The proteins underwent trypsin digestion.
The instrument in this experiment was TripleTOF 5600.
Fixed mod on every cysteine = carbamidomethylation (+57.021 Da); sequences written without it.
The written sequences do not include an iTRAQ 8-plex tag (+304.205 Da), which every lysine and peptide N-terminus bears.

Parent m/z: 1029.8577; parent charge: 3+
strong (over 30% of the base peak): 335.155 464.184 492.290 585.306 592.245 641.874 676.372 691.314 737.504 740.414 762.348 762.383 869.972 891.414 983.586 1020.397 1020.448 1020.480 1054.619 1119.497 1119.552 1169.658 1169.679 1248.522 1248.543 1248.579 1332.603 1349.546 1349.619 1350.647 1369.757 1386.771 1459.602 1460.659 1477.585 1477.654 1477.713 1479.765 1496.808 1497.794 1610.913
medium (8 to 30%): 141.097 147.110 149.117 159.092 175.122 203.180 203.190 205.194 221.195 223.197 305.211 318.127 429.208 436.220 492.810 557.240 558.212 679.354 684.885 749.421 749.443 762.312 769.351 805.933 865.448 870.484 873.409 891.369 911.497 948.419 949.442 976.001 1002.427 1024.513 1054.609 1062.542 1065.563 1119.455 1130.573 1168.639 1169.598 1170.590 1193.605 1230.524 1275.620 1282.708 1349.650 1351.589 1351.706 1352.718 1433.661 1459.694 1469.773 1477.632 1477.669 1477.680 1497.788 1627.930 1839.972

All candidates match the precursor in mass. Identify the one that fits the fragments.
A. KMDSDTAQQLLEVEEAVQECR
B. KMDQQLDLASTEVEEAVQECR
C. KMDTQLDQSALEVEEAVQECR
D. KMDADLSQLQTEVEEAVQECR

D
Looking at matched b and y ions, we get 14 for A, 15 for B, 13 for C and 24 for D.

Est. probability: 0.99
Peak labels: y1 at 175.122, y2 at 335.155, y3 at 464.184, y4 at 592.245, y5 at 691.314, y6 at 762.348, y7 at 891.414, y8 at 1020.448, y9 at 1119.497, y10 at 1248.543, y11 at 1349.619, y12 at 1477.654, b1 at 737.504, b3 at 983.586, b3++ at 492.290, b4 at 1054.619, b5 at 1169.658, b6 at 1282.708, b6++ at 641.874, b7 at 1369.757, b8 at 1497.794, b8++ at 749.421, b9 at 1610.913, b10++ at 869.972, y2-NH3 at 318.127, y8-H2O at 1002.427, y10-H2O at 1230.524, y12-NH3 at 1460.659, b7-NH3 at 1352.718, b7-H2O++ at 676.372, b8-H2O++ at 740.414, b11-H2O++ at 911.497, tag ion at 305.211